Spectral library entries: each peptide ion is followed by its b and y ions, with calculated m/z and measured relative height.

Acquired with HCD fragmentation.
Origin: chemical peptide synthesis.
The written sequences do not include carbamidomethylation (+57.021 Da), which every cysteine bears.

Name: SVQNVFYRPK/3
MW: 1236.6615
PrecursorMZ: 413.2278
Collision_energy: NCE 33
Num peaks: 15
147.113 160 y1
187.108 170 b2
244.166 230 y2
282.169 20 y4++
315.166 40 b3
355.703 130 y5++
400.267 220 y3
405.237 20 y6++
429.209 50 b4
462.259 20 y7++
528.278 20 b5
563.330 769 y4
710.398 999 y5
809.467 290 y6
923.510 150 y7

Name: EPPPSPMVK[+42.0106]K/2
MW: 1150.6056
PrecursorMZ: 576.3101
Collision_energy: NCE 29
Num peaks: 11
147.113 140 y1
227.103 70 b2
317.218 140 y2
414.736 80 y7++
416.287 20 y3
463.262 999 y8++
511.789 100 y9++
644.380 210 y5
731.412 70 y6
828.465 270 y7
925.518 400 y8

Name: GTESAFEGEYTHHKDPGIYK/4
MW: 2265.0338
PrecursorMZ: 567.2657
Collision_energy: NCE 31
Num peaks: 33
147.113 120 y1
159.076 400 b2
288.119 80 b3
289.171 20 y5++
310.176 240 y2
375.151 10 b4
410.732 20 y7++
446.188 20 b5
453.567 20 y11+++
479.261 90 y8++
480.282 30 y4
515.588 100 y13+++
547.791 70 y9++
558.602 20 y14+++
577.334 999 y5
593.257 10 b6
598.315 90 y10++
607.625 150 y15+++
631.304 50 y16+++
660.315 70 y17+++
679.846 240 y11++
692.361 80 y6
703.329 20 y18+++
744.367 90 y12++
772.878 819 y13++
820.456 70 y7
837.400 470 y14++
910.934 200 y15++
946.452 70 y16++
957.515 80 y8
989.968 10 y17++
1094.574 20 y9
1195.622 20 y10

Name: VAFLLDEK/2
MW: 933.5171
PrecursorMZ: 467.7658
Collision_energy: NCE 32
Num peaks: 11
147.113 70 y1
171.113 509 b2
276.155 330 y2
318.181 120 b3
382.713 40 y6++
391.182 310 y3
431.265 10 b4
504.266 529 y4
617.350 440 y5
764.419 999 y6
835.456 589 y7

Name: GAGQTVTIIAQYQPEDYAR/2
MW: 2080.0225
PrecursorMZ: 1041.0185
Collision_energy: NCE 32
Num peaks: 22
129.066 100 b2
175.119 150 y1
186.087 190 b3
246.156 80 y2
314.146 130 b4
409.219 490 y3
415.194 130 b5
514.262 100 b6
524.246 140 y4
615.310 60 b7
728.394 60 b8
750.342 809 y6
841.478 30 b9
878.400 230 y7
1041.464 629 y8
1169.522 370 y9
1240.559 999 y10
1353.643 919 y11
1466.727 340 y12
1567.775 599 y13
1666.844 150 y14
1767.891 80 y15

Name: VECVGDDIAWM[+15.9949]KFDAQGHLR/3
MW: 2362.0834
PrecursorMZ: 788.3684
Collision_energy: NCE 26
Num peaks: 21
175.119 44 y1
229.118 400 b2
389.149 422 b3
482.283 44 y4
488.217 78 b4
536.288 22 y9++
609.806 55 y10++
610.342 22 y5
681.379 78 y6
702.846 89 y11++
738.364 144 y12++
794.906 122 y13++
796.406 100 y7
852.420 133 y14++
909.933 111 y15++
938.444 999 y16++
943.474 78 y8
987.978 400 y17++
1067.994 644 y18++
1071.569 22 y9
1132.515 55 y19++

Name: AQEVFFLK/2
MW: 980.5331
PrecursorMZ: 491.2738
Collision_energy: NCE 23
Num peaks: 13
147.113 40 y1
200.103 460 b2
260.197 40 y2
329.146 100 b3
407.265 60 y3
428.214 20 b4
455.755 90 y7++
554.334 130 y4
653.402 210 y5
722.351 10 b6
782.445 999 y6
835.435 10 b7
910.503 10 y7